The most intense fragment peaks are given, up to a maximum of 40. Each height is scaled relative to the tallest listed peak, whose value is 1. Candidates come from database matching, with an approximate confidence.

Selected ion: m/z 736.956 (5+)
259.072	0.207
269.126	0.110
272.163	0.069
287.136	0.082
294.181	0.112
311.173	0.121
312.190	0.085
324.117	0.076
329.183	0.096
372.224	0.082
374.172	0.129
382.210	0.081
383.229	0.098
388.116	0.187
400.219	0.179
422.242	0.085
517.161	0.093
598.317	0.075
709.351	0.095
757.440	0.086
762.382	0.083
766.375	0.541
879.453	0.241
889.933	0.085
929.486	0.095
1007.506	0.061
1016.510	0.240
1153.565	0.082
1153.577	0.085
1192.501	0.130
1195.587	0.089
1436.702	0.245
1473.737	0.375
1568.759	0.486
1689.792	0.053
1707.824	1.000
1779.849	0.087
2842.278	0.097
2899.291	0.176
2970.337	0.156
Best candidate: SALGAPTIAGPAEGHDQNSQAPSSPWHSGDQSAARPK
Confidence: probable, 90%
PTMs: none; Bonds covered: 15 of 36; Residues the ladder does not order: S1-L3, P6-T7, P11-Q20, P22-S23, P25-W26, G29-D30, Q31-K37
Matched peaks:
int. SQA-H2O: 269.126
b3: 272.163
int. SQA: 287.136
int. PTI-H2O: 294.181
b4-H2O: 311.173
int. PTI: 312.190
b4: 329.183
a5: 372.224
b5-H2O: 382.210
int. APTI: 383.229
b5: 400.219
b7: 598.317
y7: 757.440
y14(2+): 762.382
y17(2+): 889.933
y9: 929.486
y10: 1016.510
y11: 1153.565
y13: 1436.702
y16-H2O: 1689.792
y16: 1707.824
y27: 2842.278
y28: 2899.291
y29: 2970.337

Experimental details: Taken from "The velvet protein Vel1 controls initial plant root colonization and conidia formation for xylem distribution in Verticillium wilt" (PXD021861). The sample is from Verticillium dahliae JR2. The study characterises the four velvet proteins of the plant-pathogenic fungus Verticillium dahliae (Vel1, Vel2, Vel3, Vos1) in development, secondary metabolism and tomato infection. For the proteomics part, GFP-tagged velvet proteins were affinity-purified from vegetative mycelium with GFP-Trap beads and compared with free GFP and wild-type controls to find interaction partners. Sample conditions: strain: JR2; material: mycelium; medium: potato dextrose medium; time: 72 h growth; extract: GFP-Trap affinity pull-down. The protease here was trypsin. Which instrument? Q Exactive HF. Charge deconvolution was applied to those fragments whose charge was readable.